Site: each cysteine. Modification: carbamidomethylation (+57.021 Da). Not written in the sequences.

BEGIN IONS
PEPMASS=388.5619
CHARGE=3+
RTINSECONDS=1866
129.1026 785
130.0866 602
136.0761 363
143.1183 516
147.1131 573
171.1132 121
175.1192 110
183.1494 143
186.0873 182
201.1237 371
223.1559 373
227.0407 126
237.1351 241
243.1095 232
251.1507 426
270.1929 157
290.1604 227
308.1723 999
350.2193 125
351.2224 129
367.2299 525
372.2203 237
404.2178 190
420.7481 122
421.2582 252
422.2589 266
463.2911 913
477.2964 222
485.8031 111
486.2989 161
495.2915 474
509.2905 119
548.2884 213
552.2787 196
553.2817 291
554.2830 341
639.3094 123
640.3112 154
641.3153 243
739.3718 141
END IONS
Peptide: RLM[Oxidation]SFRPIK, low, 45%
Precursor neutral mass: 1162.664 Da
Assigned peaks:
| m/z | ion |
|---|---|
| 129.1026 | y1-H2O |
| 130.0866 | y1-NH3 |
| 147.1131 | y1 |
| 270.1929 | b2 |
| 367.2299 | precursor-CH4SO+++ |
| 404.2178 | b6++ |
| 495.2915 | y8-H2O++ |
| 509.2905 | b8++ |

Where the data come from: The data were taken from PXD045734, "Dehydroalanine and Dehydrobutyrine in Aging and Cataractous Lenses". The material is from Homo sapiens. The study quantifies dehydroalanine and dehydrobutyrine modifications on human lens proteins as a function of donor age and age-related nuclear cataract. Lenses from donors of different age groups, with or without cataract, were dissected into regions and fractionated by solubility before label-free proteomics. The protein sample was treated with trypsin for digestion. Peptides were fragmented with HCD and the spectra were recorded on Q Exactive.